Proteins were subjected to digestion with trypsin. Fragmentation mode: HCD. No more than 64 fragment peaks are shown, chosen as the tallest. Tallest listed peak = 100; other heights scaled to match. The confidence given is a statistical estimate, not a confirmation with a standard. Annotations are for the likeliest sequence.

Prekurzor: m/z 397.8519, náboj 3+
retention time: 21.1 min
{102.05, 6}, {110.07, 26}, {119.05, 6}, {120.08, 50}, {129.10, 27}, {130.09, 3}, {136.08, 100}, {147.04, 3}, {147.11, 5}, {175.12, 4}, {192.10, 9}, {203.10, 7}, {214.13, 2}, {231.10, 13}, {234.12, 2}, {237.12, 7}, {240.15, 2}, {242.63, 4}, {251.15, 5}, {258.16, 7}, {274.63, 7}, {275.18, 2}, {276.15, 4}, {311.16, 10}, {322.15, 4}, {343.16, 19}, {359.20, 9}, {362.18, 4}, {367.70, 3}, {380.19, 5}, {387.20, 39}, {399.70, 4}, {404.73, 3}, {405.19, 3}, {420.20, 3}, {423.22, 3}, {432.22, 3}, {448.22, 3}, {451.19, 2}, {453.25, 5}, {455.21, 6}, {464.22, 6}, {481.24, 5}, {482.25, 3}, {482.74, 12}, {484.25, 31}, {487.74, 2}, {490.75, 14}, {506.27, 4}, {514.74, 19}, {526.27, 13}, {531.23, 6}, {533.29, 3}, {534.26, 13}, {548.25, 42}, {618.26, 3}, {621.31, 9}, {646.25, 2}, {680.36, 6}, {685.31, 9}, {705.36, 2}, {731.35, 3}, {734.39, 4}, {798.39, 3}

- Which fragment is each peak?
  y(1) at 175.12 | y(2) at 322.15 | y(3) at 451.19 | y(4) at 548.25 | y(4)^2 at 274.63 | y(5) at 685.31 | y(5)^2 at 343.16 | y(6) at 798.39 | y(6)^2 at 399.70 | y(7)^2 at 464.22 | y(8)^2 at 514.74 | y(3)-CH4SO at 387.20 | y(4)-CH4SO at 484.25 | y(4)-CH4SO^2 at 242.63 | y(5)-CH4SO at 621.31 | y(5)-CH4SO^2 at 311.16 | y(6)-CH4SO at 734.39 | y(6)-CH4SO^2 at 367.70 | y(7)-CH4SO^2 at 432.22 | y(7)-H2O^2 at 455.21 | y(8)-CH4SO^2 at 482.74 | a(2) at 237.12 | internal-TE-CO at 203.10 | internal-TE at 231.10 | internal-IH at 251.15 | internal-EIH-H2O at 362.18 | internal-EIH at 380.19 | internal-TEIH at 481.24 | immonium E at 102.05 | immonium H at 110.07 | immonium Y at 136.08

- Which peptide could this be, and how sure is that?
  YTEIHPEM[+15.9949]R (confidence 0.99)

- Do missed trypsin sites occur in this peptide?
  Zero missed sites.

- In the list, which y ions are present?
  y1, y2, y3, y4, y5, y6, y7 and y8.

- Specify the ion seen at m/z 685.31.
  m/z 685.31 is assigned as y(5), that is, the last 5 residues (HPEMR), charge 1+.

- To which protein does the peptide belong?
  ADP-ribosyl cyclase/cyclic ADP-ribose hydrolase 1 (CD38, P28907), residues 70 to 78.